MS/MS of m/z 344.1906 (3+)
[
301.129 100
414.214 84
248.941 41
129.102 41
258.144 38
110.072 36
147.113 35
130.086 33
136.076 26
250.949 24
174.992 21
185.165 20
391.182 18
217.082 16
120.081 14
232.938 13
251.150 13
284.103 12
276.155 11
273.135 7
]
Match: YHLILDEK, 0.99
Mods: none
Chemical formula: C48H75N11O14
Theoretical neutral mass: 1029.5495 Da
Error: +0.5 ppm
Explained intensity: 73%
Bonds covered: 5 of 7
From protein: Beta-glucuronidase (Gusb, P06760)
Position in protein: 565-572
Neutral mass: 1029.550 Da
Peptide ends: one end was not made by the enzyme
Fragment annotation:
| m/z | ion |
|---|---|
| 110.072 | imm H |
| 129.102 | y1-H2O |
| 130.086 | y1-NH3 |
| 136.076 | imm Y |
| 147.113 | y1 |
| 251.150 | int HL |
| 258.144 | y2-H2O |
| 273.135 | a2 |
| 276.155 | y2 |
| 301.129 | b2 |
| 391.182 | y3 |
| 414.214 | b3 |

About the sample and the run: Taxon: Rattus norvegicus. Sample details: method: nanoLC-MS/MS, data-dependent acquisition, label-free. The digest was prepared with trypsin.